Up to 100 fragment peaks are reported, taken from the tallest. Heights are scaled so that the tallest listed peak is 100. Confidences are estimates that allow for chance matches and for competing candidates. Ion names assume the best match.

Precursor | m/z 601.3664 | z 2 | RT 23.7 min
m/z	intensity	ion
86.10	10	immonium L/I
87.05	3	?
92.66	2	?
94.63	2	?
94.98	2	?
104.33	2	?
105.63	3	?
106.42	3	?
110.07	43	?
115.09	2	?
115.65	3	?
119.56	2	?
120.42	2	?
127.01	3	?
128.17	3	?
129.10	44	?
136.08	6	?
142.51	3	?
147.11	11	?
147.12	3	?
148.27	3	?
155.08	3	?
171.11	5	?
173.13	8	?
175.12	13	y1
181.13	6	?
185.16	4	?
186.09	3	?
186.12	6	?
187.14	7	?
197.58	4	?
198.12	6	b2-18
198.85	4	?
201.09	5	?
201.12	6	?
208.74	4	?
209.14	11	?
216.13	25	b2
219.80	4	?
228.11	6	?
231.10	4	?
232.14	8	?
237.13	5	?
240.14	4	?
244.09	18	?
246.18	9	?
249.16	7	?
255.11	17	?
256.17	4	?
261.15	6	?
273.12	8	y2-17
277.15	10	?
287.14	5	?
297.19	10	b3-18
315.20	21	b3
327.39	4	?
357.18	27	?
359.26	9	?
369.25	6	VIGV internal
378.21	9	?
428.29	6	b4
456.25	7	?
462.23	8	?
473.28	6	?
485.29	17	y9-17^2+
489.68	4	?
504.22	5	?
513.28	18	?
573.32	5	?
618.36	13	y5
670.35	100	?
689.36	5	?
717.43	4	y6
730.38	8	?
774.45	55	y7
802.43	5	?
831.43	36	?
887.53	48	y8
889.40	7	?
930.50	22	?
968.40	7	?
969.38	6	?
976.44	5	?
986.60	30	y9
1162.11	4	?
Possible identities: {"SKVIGVSLKDR": "99%"}
Modified residues: none; Precursor mass error: -0.6 ppm; Explained intensity: 30%; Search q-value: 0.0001; Observed mass: 1200.718 Da; Stretches of unproven order: S1-K2, S7-D10

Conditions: In terms of species, the sample is from Prevotella intermedia ATCC 25611 = DSM 20706. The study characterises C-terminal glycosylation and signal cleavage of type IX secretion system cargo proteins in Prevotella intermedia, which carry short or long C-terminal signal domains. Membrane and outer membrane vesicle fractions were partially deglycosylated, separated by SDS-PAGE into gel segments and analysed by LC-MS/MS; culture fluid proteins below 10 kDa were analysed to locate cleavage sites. Conditions of this sample: strain: ATCC 25611; medium: brain-heart infusion and tryptic soy broth with hemin, vitamin K and cysteine; time: 24 h growth. The enzyme used for digestion was trypsin. Analysis was carried out on Orbitrap Fusion Lumos.